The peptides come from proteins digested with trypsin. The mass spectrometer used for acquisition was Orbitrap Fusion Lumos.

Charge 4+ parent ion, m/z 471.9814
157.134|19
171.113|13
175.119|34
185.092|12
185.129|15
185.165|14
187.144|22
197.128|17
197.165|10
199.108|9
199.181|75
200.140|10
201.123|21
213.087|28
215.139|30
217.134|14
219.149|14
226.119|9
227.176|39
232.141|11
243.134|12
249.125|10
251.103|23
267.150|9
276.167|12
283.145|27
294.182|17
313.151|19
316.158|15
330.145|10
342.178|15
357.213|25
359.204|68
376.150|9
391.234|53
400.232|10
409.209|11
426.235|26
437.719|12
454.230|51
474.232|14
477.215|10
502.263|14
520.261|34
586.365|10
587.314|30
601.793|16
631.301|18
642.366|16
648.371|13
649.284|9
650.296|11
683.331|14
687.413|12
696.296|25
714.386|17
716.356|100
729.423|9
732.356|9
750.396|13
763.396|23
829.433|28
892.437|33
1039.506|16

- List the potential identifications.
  {"KIDNPDYFEDKEPFK": "secure"}

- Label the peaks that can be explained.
  294.182: y2 +FK | 391.234: y3 +P | 648.371: y5 +KE | 763.396: y6 +D | 892.437: y7 +E | 1039.506: y8 +F | 520.261: y8++ | 601.793: y9++ +Y | 357.213: b3 +KID | 683.331: b6 +NPD | 342.178: b6++ | 502.263: y4-H2O | 437.719: y7-H2O++ | 650.296: y10-H2O++ | 454.230: b4-NH3 | 376.150: int. PDY

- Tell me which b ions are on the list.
  b3 and b6.

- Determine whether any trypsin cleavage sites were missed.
  2 missed: after K1 and K11.